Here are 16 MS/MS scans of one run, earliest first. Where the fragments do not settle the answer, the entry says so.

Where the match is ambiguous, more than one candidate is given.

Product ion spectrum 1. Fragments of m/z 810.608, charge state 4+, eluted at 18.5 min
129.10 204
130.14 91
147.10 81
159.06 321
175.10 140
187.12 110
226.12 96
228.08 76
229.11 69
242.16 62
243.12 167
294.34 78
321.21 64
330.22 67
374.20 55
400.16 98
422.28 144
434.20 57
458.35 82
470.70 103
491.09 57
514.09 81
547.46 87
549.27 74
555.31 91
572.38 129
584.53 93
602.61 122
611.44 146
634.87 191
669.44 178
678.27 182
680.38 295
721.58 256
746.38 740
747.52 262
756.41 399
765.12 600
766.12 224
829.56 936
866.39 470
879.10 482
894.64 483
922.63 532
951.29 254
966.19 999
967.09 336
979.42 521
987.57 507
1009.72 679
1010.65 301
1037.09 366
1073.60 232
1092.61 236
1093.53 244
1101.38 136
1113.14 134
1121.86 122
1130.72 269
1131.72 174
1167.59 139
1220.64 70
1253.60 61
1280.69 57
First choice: KCDSDMWINQSSSVESSTSSQEHLNHSSK picked at isotope +1
Probability: 0.98
Next best: none found
Share of listed intensity explained: 55%
Fragment assignments: y1-H2O 129.10, y1 147.10, imm W 159.06, y3 321.21, b3-NH3 330.22, b4 434.20, y4 458.35, b9++ 547.46, b5 549.27, y5-NH3 555.31, y5 572.38, b10++ 611.44, b6 680.38, y13++ 721.58, y14++ 765.12, y15++ 829.56, b7 866.39, y16++ 879.10, y17++ 922.63, y18++ 966.19, b8 979.42, y19++ 1009.72, b19++ 1037.09, y20++ 1073.60, b9 1093.53, y21++ 1130.72, y11 1253.60

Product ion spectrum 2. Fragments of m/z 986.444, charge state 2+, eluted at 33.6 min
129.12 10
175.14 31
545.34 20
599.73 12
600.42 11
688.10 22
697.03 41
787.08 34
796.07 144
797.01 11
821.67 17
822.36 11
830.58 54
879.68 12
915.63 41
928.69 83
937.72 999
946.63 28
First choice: no peptide assigned

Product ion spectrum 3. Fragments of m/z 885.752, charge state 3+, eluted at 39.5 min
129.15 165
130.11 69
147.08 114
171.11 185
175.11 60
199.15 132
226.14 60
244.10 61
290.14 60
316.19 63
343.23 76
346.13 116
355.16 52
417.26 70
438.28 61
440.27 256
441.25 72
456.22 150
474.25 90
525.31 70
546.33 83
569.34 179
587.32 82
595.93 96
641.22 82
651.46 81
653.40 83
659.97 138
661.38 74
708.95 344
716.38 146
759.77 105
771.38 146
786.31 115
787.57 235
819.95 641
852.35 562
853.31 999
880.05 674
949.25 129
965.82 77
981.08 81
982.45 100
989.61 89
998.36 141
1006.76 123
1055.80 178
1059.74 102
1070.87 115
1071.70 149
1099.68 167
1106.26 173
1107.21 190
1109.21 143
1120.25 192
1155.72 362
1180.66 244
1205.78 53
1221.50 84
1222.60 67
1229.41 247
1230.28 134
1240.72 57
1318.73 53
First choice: TPFAEDQLHTVPERS[Phospho]PENSPPVK
Probability: 0.55
Next best: TPFAEDQLHTVPERSPENS[Phospho]PPVK 0.35
The peaks do not settle the modification site.
Fragment assignments for the first candidate: y1-H2O 129.15, y1 147.08, a2 171.11, b2 199.15, y3 343.23, b3 346.13, b4 417.26, y4 440.27, y4 isotope 441.25, b5 546.33, y10++ 595.93, y6 641.22, y11-H2O++ 651.46, b6 661.38, y12++ 708.95, y21+++ 819.95, y22+++ 852.35, precursor-H3PO4+++ 853.31, precursor-H2O+++ 880.05, y17-H3PO4++ 949.25, y17++ 998.36, y18-H3PO4++ 1006.76, y18++ 1055.80, b19-H3PO4++ 1059.74, b19-H2O++ 1099.68, y19++ 1120.25, y20++ 1155.72, b21++ 1205.78, b11-H2O or y11-H3PO4 1221.50, y21++ 1229.41

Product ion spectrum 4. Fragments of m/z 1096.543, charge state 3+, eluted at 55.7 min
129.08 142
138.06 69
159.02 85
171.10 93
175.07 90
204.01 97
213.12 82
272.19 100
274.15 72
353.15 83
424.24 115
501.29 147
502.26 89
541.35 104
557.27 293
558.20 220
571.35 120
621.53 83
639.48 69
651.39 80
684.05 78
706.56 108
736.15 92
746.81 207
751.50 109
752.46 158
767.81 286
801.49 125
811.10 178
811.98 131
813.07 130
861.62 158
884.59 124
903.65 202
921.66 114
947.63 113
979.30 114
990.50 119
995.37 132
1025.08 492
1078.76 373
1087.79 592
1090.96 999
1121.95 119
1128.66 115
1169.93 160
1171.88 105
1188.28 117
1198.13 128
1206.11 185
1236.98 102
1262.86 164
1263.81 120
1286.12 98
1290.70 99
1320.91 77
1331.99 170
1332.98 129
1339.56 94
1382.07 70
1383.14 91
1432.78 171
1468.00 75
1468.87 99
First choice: NTHATTHNAYDLEVIDIFKIEREGESQR picked at isotope +1
Probability: 0.80
Next best: none found
Fragment assignments: y1 175.07, b3 353.15, b4 424.24, y4-H2O 501.29, b22+++ or y7 861.62, y23+++ 921.66, y8 990.50, y19++ 1169.93, y20++ 1206.11, y21++ 1262.86, b12 1339.56, y23++ 1382.07, y25++ 1468.00

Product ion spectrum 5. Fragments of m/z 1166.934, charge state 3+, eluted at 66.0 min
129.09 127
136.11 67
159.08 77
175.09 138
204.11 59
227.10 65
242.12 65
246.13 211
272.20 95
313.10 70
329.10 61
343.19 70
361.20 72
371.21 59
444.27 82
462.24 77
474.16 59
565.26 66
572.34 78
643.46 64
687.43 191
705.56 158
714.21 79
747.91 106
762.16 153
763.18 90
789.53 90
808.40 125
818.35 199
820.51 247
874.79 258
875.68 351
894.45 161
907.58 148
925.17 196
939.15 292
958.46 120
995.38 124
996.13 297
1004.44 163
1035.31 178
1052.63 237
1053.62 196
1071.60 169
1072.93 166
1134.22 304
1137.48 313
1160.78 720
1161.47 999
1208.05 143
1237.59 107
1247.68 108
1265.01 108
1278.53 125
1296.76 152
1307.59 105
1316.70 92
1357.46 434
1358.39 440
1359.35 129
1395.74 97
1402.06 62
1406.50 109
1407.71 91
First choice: TGLATKDGNLHEGDIILKINGTVTENMSLTDAR picked at isotope +1
Probability: 0.35
Next best: TGLATKDGNLHEGDIILKIN[Deamidated]GTVTENMSLTDAR 0.20
Deamidation and a 13C precursor both add about 1 Da.
Fragment assignments for the first candidate: b2 159.08, y1 175.09, y2 246.13, b3 272.20, y3 361.20, b5 444.27, y4 462.24, b6 572.34, b7 687.43, b14++ 705.56, b15++ 762.16, b16++ 818.35, y16++ 875.68, y8 907.58, b18++ 939.15, b19++ 995.38, b20++ or y29+++ 1052.63, y10 1137.48, precursor-H2O+++ 1160.78, b12 1237.59, y26++ 1406.50

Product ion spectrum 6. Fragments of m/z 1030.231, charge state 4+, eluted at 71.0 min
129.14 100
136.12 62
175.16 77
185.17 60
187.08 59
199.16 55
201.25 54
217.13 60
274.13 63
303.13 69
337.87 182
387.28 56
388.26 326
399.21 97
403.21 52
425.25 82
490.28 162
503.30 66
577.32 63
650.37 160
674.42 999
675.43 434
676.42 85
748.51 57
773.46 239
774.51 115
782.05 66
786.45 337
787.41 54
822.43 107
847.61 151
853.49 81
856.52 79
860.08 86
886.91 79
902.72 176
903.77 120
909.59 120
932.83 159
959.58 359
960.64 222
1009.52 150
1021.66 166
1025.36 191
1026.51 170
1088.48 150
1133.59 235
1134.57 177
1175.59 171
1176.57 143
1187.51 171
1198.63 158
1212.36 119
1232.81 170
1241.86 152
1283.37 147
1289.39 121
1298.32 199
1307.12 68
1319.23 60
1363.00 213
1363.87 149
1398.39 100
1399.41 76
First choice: LSHSPQPPNLGDPVEHLSETSGDSLEAM[Oxidation]SEGEVPSPFAR picked at isotope +1
Probability: 0.60
Next best: LSHSPQPPN[Deamidated]LGDPVEHLSETSGDSLEAM[Oxidation]SEGEVPSPFAR 0.15
Fragment assignments for the first candidate: y1 175.16, b2 201.25, y6++ 337.87, y7++ 387.28, b4 425.25, y4 490.28, y5 577.32, b6 650.37, y6 674.42, y6 isotope 675.43, y7 773.46, y7 isotope 774.51, b16++ 853.49, b27+++ 932.83, y9 959.58, y9 isotope 960.64, y10 1088.48, y11 1175.59, y11 isotope 1176.57, b24-H2O++ 1232.81, b24++ 1241.86, b25-H2O++ 1289.39, b25++ 1298.32, b26++ 1363.00, b27++ 1398.39

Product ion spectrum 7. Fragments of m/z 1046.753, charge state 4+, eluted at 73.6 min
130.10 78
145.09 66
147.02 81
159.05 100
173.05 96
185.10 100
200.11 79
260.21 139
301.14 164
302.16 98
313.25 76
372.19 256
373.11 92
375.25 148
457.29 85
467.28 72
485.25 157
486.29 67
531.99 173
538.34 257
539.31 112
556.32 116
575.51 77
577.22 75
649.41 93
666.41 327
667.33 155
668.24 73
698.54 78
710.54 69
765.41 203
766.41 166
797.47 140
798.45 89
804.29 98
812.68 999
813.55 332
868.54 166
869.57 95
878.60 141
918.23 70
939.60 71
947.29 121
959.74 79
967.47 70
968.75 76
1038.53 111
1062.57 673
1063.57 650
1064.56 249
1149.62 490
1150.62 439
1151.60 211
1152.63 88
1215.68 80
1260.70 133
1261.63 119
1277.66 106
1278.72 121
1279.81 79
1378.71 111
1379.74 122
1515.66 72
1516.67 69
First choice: TAQALAQLAAQHSQSGSTTTSSWDMGSTTQSPSLVQYDLK picked at isotope +1
Probability: 0.85
Next best: none found
Share of listed intensity explained: 64%
Fragment assignments: y1-NH3 130.10, a2 145.09, y1 147.02, imm W 159.05, b2 173.05, y2 260.21, b3 301.14, b4 372.19, b4 isotope 373.11, y3 375.25, a5 457.29, b5-H2O 467.28, b5 485.25, b5 isotope 486.29, y9++ 531.99, y4 538.34, b6 556.32, y10++ 575.51, y5-NH3 649.41, y5 666.41, b14++ 710.54, y6 765.41, b8 797.47, b8 isotope 798.45, y15++ 812.68, b9 868.54, b9 isotope 869.57, y7 878.60, b10 939.60, y9 1062.57, y10 1149.62, y10 isotope 1150.62, y11-NH3 1260.70, y11-NH3 isotope 1261.63, y11 1277.66, y12 1378.71

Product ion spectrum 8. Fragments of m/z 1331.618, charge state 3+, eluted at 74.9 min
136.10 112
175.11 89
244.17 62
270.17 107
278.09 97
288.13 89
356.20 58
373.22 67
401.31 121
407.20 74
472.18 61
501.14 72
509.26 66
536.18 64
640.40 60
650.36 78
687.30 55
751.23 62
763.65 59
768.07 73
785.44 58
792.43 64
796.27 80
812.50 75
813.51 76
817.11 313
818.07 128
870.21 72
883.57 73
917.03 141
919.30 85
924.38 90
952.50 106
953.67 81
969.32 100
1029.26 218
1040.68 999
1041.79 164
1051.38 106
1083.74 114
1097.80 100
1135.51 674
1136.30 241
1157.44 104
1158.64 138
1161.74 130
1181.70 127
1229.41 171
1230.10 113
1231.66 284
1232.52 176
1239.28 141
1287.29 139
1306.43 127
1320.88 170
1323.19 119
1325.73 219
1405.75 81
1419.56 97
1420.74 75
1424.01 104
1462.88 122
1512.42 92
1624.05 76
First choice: YNEENYGVVSTYDSSLSSYTVPLERDN[Deamidated]SEEFLKR picked at isotope +1
Probability: 0.85
Next best: none found
Share of listed intensity explained: 25%
Fragment assignments: imm Y 136.10, y1 175.11, b2 278.09, b3 407.20, b4 536.18, b5 650.36, b13++ 768.07, b6-NH3 796.27, b6 813.51, y13++ 817.11, b7 870.21, b8 969.32, b9-NH3 1051.38, y21++ 1229.41, y22++ 1287.29, y11-H2O 1405.75, b12 1419.56, b12 isotope 1420.74, y25++ 1462.88, y26++ 1512.42

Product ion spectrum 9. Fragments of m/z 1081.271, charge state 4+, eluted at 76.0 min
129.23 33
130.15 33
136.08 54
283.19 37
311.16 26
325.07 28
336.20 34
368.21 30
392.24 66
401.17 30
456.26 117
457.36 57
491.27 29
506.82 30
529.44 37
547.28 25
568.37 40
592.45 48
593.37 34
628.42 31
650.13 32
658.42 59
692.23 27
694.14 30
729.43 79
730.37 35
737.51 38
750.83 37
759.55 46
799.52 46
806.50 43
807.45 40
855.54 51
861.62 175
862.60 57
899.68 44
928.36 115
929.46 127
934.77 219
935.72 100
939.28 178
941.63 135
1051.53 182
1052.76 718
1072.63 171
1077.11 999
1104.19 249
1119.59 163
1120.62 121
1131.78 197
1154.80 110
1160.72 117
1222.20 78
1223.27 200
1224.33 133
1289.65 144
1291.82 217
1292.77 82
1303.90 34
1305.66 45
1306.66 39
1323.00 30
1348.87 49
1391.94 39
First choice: DERATLLNVPDLSDSIHSANASERDDISEIQSLASDHSGR picked at isotope +1
Probability: 0.85
Next best: none found
Share of listed intensity explained: 37%
Fragment assignments: b3 401.17, y4 456.26, b9++ 506.82, y10++ 529.44, y7 729.43, y7 isotope 730.37, b7 799.52, y24+++ or b16-H2O++ 861.62, y26+++ 928.36, y9 929.46, b17++ 939.28, b26+++ 941.63, y19++ or b29+++ 1051.53, y31+++ 1104.19, b31+++ 1131.78, b32+++ 1160.72, y23++ 1223.27, b36+++ 1289.65, y24++ 1291.82, y26++ 1391.94

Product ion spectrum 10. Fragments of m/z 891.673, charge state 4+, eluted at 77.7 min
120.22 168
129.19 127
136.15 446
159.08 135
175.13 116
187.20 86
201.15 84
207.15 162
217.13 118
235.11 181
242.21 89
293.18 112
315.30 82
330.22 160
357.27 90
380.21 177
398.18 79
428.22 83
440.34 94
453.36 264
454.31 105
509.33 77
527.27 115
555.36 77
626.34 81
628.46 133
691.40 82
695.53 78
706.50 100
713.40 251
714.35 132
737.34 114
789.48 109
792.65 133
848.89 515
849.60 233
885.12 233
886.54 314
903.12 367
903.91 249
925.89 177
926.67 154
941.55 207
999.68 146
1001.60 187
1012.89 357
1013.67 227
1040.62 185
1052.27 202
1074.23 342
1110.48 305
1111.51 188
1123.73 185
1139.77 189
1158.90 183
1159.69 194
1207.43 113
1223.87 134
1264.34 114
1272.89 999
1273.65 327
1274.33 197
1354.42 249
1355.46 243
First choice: FSYESELYPTFSDIRKEDSLDVEVSASGYTK picked at isotope +1
Probability: 0.90
Next best: none found
Share of listed intensity explained: 46%
Fragment assignments: imm F 120.22, y1-H2O 129.19, imm Y 136.15, a2 207.15, b2-H2O 217.13, b2 235.11, y7++ 357.27, b3-H2O 380.21, b3 398.18, b4-H2O 509.33, b4 527.27, y5 555.36, y6 626.34, y7-H2O 695.53, y7 713.40, y7 isotope 714.35, y23+++ 848.89, y24+++ 903.12, y9 941.55, y27+++ 1012.89, y10 1040.62, y29+++ 1110.48, y23++ 1272.89, y24++ 1354.42

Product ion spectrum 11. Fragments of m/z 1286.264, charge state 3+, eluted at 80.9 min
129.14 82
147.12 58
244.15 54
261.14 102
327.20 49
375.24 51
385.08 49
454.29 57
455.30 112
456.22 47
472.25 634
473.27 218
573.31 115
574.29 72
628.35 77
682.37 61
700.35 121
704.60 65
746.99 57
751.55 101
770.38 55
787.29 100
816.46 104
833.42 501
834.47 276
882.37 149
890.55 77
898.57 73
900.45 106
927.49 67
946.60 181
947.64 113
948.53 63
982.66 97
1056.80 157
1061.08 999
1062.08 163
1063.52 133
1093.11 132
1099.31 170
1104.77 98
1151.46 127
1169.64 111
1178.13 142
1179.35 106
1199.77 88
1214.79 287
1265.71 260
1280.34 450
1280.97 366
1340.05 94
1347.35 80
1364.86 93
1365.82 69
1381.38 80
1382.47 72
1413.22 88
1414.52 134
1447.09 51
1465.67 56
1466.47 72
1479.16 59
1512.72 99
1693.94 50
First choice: not identified

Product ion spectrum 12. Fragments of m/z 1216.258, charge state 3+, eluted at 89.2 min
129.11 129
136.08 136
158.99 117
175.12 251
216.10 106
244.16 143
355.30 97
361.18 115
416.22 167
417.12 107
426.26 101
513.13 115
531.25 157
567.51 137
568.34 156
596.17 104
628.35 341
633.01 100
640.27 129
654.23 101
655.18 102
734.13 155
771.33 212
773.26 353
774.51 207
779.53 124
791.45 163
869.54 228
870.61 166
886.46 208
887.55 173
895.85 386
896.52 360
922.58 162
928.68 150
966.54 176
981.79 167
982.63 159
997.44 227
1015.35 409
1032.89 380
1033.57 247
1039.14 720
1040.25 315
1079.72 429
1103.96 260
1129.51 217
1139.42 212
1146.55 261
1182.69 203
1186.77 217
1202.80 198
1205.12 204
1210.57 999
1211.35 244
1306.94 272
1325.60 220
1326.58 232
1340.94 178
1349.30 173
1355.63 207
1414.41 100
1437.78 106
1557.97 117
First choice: SYIDRDSEYLLQENEPNLSLDQ[Deamidated]HLLEDLQR
Probability: 0.25
Next best: SYIDRDSEYLLQEN[Deamidated]EPNLSLDQHLLEDLQR 0.15; SYIDRDSEYLLQENEPNLSLDQHLLEDLQR picked at isotope +1 0.15; SYIDRDSEYLLQENEPN[Deamidated]LSLDQHLLEDLQR 0.15
Fragment assignments for the first candidate: imm Y 136.08, y1 175.12, y3 416.22, y4 531.25, y6 773.26, y7-NH3 869.54, y7 886.46, y15++ 896.52, b15++ 928.68, b8 or y24+++ 966.54, b9 1129.51, y19++ 1146.55, precursor-H2O+++ 1210.57, b11 1355.63, b24++ 1437.78

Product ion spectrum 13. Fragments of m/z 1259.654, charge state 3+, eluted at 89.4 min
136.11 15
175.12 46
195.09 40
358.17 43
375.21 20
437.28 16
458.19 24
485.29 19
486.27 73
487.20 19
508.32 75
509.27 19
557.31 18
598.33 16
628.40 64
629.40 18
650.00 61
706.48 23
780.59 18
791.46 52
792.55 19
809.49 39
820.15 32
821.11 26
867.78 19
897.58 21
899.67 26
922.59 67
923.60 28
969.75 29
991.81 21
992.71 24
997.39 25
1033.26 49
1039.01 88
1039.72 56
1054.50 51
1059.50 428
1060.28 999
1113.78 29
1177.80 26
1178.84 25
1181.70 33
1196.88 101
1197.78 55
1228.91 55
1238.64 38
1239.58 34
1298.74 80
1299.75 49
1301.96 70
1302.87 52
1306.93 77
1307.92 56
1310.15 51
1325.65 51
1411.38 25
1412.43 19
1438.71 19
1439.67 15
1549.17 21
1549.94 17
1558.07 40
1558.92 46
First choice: GHYQPLLLLYADPQGTPVSAQDLPPHAQFLPYTK picked at isotope +1
Probability: 0.85
Next best: none found
Share of listed intensity explained: 33%
Fragment assignments: imm Y 136.11, b2 195.09, b3 358.17, b4 486.27, b4 isotope 487.20, y4 508.32, y4 isotope 509.27, y11++ 650.00, y12++ 706.48, b7-H2O 791.46, b7-H2O isotope 792.55, b7 809.49, b8 922.59, b8 isotope 923.60, y29-H2O+++ 1059.50, b10-NH3 1181.70, y22++ 1196.88, y11 1298.74, y11 isotope 1299.75

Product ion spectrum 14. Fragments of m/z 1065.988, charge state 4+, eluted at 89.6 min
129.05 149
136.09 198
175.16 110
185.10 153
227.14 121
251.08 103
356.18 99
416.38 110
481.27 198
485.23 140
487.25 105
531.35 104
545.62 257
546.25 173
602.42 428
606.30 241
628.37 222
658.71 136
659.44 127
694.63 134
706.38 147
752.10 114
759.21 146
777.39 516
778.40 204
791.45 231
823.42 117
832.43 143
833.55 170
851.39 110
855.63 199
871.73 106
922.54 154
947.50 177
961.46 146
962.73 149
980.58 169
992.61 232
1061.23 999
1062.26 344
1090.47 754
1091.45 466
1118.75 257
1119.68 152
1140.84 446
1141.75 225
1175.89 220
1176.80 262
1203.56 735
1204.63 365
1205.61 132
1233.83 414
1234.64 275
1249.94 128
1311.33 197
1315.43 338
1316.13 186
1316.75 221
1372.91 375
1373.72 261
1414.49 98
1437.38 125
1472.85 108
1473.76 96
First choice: HLEPEPEEEIIAEDYDDDPVDYEATRIEGLPPSWYK picked at isotope +1
Probability: 0.25
Next best: none found
Fragment assignments: y1-H2O 129.05, imm Y 136.09, b2 251.08, b8++ 481.27, b10++ 602.42, b5 606.30, b12++ 694.63, y6 777.39, y6 isotope 778.40, b7 832.43, y8 947.50, b8 961.46, b9 1090.47, b9 isotope 1091.45, y19++ 1118.75, b10 1203.56, b10 isotope 1204.63, y21++ 1233.83, y22++ 1315.43, b11 1316.75, y23++ 1372.91, y24++ 1437.38, y25++ 1472.85

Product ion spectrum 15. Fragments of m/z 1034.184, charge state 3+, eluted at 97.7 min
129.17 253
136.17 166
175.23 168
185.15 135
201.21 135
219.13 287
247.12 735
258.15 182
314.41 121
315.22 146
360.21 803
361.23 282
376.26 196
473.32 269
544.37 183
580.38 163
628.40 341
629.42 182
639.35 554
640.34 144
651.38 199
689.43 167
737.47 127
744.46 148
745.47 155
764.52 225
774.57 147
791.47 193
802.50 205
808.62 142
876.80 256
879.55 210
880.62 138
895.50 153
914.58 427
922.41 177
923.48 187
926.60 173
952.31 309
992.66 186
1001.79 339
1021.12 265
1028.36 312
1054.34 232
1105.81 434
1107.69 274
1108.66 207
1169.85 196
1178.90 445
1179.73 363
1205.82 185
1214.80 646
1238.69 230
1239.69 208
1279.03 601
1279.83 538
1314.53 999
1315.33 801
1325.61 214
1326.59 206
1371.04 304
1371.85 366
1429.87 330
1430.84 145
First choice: DMLLAEAFSLKQ[Deamidated]QMEEKDLDIAGFTQK
Probability: 0.55
Next best: DMLLAEAFSLKQQMEEKDLDIAGFTQK picked at isotope +1 0.15; DMLLAEAFSLKQQ[Deamidated]MEEKDLDIAGFTQK 0.15
Fragment assignments for the first candidate: y1-H2O 129.17, a2 219.13, b2 247.12, y2-NH3 258.15, b3 360.21, b3 isotope 361.23, y3 376.26, b4 473.32, b5 544.37, y5 580.38, y16+++ 628.40, y6 651.38, y19+++ 737.47, b7 744.46, y7 764.52, y15++ or y23+++ 876.80, y8 879.55, y8 isotope 880.62, y24+++ 914.58, y25+++ 952.31, y9 992.66, precursor-H2O+++ 1028.36, y19++ 1105.81, y10 1107.69, y10 isotope 1108.66, y20++ 1178.90, y21-H2O++ 1205.82, y21++ 1214.80, y22++ 1279.03, y23++ 1314.53, y24++ 1371.04

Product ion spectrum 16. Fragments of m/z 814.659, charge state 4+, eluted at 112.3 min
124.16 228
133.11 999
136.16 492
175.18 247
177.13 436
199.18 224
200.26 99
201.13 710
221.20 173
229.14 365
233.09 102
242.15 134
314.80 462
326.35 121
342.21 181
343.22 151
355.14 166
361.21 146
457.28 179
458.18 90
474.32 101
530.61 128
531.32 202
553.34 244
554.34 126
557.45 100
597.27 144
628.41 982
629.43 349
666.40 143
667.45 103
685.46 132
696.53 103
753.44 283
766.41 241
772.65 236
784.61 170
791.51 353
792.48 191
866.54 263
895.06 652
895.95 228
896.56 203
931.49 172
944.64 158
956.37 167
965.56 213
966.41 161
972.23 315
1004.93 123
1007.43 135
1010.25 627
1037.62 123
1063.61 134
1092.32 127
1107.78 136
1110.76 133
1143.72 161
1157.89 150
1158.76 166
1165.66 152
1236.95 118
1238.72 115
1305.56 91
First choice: DLLDLLVEAKQEVPSWLENMAFEHHYK picked at isotope +1
Probability: 0.35
Next best: none found
Fragment assignments: imm Y 136.16, a2 201.13, b2 229.14, b3 342.21, b4 457.28, y14+++ 597.27, y14++ 895.06, y7 931.49, y15++ 944.64, y24+++ 972.23, b10 1110.76, y20++ 1236.95, b11 1238.72, y10 1305.56

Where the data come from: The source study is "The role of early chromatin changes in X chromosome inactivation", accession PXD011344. Taxon: Mus musculus. The sample: strain: TX1072 female embryonic stem cell line or derived clone; material: embryonic stem cell nuclear extract; extract: anti-FLAG immunoprecipitation, on-bead digest. The proteins had been digested by trypsin. Recorded with HCD fragmentation (instrument: Orbitrap Fusion). Fragment tolerance: 0.5 m/z.